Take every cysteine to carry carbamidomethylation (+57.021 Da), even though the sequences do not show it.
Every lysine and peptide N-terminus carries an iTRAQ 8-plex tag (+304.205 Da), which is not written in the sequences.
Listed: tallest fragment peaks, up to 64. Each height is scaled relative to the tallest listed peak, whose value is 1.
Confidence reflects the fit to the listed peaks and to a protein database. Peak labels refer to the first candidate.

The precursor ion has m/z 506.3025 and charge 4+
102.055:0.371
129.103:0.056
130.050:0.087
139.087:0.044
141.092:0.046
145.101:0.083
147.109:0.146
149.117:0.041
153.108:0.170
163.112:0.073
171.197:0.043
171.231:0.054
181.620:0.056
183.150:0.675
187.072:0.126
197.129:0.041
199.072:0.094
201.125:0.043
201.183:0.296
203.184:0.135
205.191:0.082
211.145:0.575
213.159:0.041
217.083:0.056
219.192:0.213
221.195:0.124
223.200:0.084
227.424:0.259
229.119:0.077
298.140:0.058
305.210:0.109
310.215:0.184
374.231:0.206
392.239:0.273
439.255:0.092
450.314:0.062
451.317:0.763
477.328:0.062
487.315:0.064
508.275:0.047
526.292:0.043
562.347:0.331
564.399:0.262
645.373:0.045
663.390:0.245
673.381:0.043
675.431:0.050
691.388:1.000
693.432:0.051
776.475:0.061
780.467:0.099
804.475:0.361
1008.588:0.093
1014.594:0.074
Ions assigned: y1 = 451.317 | y2 = 564.399 | y3 = 693.432 | y4 = 780.467 | y6 = 1008.588 | b1 = 392.239 | b3 = 562.347 | b4 = 691.388 | b5 = 804.475 | b7 = 1014.594 | y3-H2O = 675.431 | b2-H2O = 487.315 | b4-H2O = 673.381 | a2 = 477.328 | a4 = 663.390 | a5 = 776.475 | internal PIVE = 439.255 | immonium E = 102.055 | intact tag = 305.210
What it could be:
1. SLGEIPIVESEIK (high)
Modifications: only the fixed ones; Chemical formula: C77[13C]14H156N20[15N]2O28; Precursor mass error: -3.0 ppm; Explained intensity: 50%; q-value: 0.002; Neutral mass: 2021.181 Da; Order not shown by the fragments: L2-G3, P6-I7, V8-E9

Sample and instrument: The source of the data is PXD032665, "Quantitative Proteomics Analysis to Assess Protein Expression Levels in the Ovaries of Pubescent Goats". The sample under study is from Capra hircus. The sample: strain: Anhui white goat; material: ovary; itraq mix: prepubertal and pubertal ovaries. Protein digestion was performed with trypsin. The data come from Q Exactive HF.